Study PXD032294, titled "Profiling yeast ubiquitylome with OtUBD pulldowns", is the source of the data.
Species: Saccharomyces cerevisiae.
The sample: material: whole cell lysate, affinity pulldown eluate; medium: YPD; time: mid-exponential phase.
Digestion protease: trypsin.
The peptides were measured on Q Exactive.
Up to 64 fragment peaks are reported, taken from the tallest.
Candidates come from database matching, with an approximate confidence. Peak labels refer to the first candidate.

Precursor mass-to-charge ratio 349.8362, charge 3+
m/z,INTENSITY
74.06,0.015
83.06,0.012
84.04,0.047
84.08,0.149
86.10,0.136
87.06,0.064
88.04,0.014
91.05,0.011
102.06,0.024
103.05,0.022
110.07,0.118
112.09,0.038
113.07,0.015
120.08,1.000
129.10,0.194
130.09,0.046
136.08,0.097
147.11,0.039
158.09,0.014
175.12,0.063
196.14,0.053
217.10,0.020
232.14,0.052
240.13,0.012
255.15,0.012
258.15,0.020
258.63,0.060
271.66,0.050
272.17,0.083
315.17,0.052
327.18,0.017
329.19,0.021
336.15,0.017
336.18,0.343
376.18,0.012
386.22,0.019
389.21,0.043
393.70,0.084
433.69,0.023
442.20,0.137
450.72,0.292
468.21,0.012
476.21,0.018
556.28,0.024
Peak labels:
- 175.12: y1
- 272.17: y2
- 386.22: y3
- 271.66: y4++
- 336.18: y5++
- 393.70: y6++
- 450.72: y7++
- 158.09: y1-NH3
- 255.15: y2-NH3
- 327.18: y5-H2O++
- 442.20: y7-NH3++
- 84.04: immonium E-H2O
- 87.06: immonium N
- 88.04: immonium D
- 102.06: immonium E
- 112.09: immonium R-NH3
- 120.08: immonium F
Assignment: FNDERNPR (prob. 0.99)
Formula: C43H66N16O15
Monoisotopic mass: 1046.4894 Da
Error: -2.5 ppm
Bond coverage: 7 of 7
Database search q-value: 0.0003
Organism: Saccharomyces cerevisiae
Residues the ladder does not order: none